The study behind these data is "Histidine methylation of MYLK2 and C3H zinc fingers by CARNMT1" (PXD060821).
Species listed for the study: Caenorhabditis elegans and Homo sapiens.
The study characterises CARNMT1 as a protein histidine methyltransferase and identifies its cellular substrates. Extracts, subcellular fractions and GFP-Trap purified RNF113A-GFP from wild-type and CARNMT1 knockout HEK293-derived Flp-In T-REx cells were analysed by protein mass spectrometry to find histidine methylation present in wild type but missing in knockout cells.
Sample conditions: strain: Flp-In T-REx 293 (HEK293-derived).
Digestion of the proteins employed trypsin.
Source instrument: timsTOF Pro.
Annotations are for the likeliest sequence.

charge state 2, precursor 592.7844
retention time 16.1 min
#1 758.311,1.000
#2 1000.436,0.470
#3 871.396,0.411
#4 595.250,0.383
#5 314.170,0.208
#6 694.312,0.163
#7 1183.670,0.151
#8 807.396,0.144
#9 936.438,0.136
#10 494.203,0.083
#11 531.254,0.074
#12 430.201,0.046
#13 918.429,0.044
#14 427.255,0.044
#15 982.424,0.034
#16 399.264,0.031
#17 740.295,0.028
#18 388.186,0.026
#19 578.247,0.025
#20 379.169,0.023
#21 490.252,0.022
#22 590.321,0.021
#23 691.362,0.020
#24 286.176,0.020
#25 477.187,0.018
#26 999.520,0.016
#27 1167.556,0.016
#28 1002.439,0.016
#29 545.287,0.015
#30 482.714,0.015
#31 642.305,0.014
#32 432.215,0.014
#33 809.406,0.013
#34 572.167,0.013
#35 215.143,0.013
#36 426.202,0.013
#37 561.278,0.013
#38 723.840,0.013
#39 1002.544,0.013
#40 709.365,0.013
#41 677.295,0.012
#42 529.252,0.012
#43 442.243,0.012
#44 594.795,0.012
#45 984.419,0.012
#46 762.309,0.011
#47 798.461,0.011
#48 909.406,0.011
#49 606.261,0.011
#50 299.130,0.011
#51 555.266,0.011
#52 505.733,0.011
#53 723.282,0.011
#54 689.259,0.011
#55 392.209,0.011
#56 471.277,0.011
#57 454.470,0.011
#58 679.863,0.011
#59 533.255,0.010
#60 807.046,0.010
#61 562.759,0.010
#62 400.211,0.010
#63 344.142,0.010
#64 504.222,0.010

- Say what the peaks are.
    286.176 a3
  314.170 b3
  379.169 y3
  427.255 b4
  430.201 y4-CH4SO
  494.203 y4
  531.254 y5-CH4SO
  590.321 b5
  595.250 y5
  691.362 b6
  694.312 y6-CH4SO
  740.295 y6-H2O
  758.311 y6
  807.396 y7-CH4SO
  871.396 y7
  936.438 y8-CH4SO
  982.424 y8-H2O
  1000.436 y8

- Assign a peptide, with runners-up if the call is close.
  AIEIYTDM[Oxidation]GR - confident

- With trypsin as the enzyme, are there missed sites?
  Zero missed sites.